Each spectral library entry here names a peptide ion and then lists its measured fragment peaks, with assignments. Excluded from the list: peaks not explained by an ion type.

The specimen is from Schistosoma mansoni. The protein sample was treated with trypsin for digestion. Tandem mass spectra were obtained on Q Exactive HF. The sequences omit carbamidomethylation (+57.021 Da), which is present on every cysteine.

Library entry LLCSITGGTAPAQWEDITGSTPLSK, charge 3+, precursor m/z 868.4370
199.180 54 a2
201.123 69 int SI
211.144 61 int PL
216.134 80 y2-H2O
227.175 83 b2
234.145 148 y2
297.155 304 int PAQ
387.206 117 b3
426.271 67 y4-H2O
431.156 99 int WED
444.281 999 y4
456.225 116 b4-H2O
474.240 62 b4
632.364 106 y6
689.378 477 y7
727.308 160 int PAQWED
790.430 965 y8
885.448 149 b9-H2O
903.514 169 y9
956.488 134 b10-H2O
1018.536 425 y10
1129.574 114 y11-H2O
1147.583 194 y11
1333.653 451 y12
Assignment confidence: 99%

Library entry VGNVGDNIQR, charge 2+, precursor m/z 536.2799
84.045 11 immonium Q-NH3
86.097 90 immonium L/I
87.055 145 immonium N
101.072 11 immonium Q
129.102 115 a2
157.097 77 b2
172.072 48 int GN
175.119 98 y1
243.145 14 a3
271.139 259 b3
286.151 25 y2-NH3
287.097 15 int GDN
303.177 29 y2
530.304 232 y4
645.332 84 y5
702.351 999 y6
801.422 288 y7
915.461 45 y8
955.461 103 y9-NH3
972.486 254 y9
Assignment confidence: 99%